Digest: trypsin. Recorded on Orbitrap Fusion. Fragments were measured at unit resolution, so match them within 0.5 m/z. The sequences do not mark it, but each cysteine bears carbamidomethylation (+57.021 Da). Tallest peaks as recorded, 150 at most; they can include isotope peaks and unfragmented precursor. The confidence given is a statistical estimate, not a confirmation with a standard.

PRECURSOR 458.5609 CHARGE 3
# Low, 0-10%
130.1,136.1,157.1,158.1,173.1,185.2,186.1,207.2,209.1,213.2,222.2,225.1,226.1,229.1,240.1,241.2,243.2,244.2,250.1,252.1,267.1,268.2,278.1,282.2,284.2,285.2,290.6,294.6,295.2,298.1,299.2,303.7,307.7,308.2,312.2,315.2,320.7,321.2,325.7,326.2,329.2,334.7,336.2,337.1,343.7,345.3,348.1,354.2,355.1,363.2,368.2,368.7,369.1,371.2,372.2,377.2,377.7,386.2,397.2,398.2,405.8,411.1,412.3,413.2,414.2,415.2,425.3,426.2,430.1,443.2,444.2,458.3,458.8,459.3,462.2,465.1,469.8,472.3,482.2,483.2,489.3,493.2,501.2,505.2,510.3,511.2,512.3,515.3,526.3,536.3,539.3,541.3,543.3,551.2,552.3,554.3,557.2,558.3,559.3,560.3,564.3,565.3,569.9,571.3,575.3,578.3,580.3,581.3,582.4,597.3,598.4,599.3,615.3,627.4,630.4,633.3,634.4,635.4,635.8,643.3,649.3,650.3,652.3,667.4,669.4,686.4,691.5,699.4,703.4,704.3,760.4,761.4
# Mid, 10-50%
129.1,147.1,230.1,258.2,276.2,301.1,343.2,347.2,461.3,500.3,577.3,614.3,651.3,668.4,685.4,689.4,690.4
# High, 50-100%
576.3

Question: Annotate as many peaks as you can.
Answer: 576.3 is y5, 689.4 is y6, 577.3 is y5 13C, 461.3 is y4, 129.1 is y1-H2O, 690.4 is y6 13C, 258.2 is y2-H2O, 685.4 is b6, 347.2 is y3, 500.3 is b4, 343.2 is a3 or b6++, 614.3 is b5 or b11++, 276.2 is y2, 668.4 is b6-NH3, 147.1 is y1, 686.4 is b6 13C, 760.4 is y7, 462.2 is y4 13C, 597.3 is b5-NH3, 226.1 is b2-NH3, 669.4 is b6-NH3 13C, 761.4 is y7 13C, 371.2 is b3, 501.2 is b4 13C, 598.4 is b5-NH3 13C

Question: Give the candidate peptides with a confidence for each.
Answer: NKQENALDNAEK
Assignment confidence: very high
Other candidates: none close

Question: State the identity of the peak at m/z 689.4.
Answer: Ion y6 is the peak at m/z 689.4: the last 6 residues (LDNAEK), charge 1+.

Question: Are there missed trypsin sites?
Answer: Count: 1. Location: after K2.